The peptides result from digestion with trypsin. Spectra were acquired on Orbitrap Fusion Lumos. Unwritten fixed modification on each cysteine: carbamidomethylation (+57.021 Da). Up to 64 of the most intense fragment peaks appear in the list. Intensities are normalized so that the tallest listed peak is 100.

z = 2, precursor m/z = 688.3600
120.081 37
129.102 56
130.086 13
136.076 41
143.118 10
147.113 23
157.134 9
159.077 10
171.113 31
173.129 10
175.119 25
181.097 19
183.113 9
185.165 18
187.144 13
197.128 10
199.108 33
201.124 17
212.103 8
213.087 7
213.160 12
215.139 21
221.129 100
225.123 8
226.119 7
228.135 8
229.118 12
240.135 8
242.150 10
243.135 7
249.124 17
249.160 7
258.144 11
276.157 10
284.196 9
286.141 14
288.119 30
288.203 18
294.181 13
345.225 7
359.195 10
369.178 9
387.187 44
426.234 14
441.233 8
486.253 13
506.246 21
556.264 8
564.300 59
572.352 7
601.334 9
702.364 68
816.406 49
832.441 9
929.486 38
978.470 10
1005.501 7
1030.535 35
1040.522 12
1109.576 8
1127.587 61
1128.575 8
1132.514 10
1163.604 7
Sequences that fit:
  TFPTLNPVTEEK [0.99]
PTMs: none
Chemical formula: C62H98N14O21
Precursor error: +1.7 ppm
Share of listed intensity explained: 68%
Backbone bonds with an ion: 8 of 11
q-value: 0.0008
Measured neutral mass: 1374.705 Da
Residues the ladder does not order: T1-F2, P7-V8, T9-E10
Annotated peaks: 120.08 is imm. F | 129.10 is y1-H2O | 130.09 is y1-NH3 | 147.11 is y1 | 171.11 is internal PT-CO | 173.13 is internal VT-CO | 181.10 is internal PT-H2O | 183.11 is internal VT-H2O | 187.14 is internal TL-CO | 197.13 is internal PV | 199.11 is internal PT | 201.12 is internal VT | 212.10 is internal NP | 215.14 is internal TL | 221.13 is a2 | 228.14 is internal LN | 249.12 is b2 | 258.14 is y2-H2O | 276.16 is y2 | 387.19 is y3-H2O | 426.23 is internal PTLN | 506.25 is y4 | 556.26 is internal PVTEE | 564.30 is y10²⁺ | 702.36 is y6 | 816.41 is y7 | 929.49 is y8 | 1030.54 is y9 | 1109.58 is y10-H2O | 1127.59 is y10